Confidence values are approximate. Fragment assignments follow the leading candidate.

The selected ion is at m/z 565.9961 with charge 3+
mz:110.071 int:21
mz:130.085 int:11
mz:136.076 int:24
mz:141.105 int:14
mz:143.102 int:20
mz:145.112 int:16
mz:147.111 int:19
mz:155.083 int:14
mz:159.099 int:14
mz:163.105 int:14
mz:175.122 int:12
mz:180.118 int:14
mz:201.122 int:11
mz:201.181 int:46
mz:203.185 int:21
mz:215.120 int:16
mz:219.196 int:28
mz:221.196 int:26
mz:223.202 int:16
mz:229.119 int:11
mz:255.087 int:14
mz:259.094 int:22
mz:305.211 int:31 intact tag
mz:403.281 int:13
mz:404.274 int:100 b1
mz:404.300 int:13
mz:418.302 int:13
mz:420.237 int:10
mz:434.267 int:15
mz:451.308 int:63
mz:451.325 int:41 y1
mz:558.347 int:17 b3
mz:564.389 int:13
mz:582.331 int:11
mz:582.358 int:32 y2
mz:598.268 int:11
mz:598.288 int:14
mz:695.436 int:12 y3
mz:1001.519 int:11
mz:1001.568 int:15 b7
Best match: [+304.2054]-VPGLTNDLMK[+304.2054], secure
Modified residues: an iTRAQ 8-plex tag on the N-terminus and an iTRAQ 8-plex tag on K10 | Chemical formula: C61[13C]14H130N18[15N]2O21S | Precursor error: -10.9 ppm | Cleavages seen: 5 of 9 | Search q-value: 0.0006 | Order taken from the database: P2-G3, L4-D7

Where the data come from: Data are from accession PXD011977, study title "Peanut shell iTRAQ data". The biological source of the sample is Arachis hypogaea. Conditions of this sample: run type: fraction series; material: shell; extract: high-pH reversed-phase peptide fraction; itraq channels: mixed treatment conditions. The proteins were cleaved with trypsin. The instrument was TripleTOF 5600.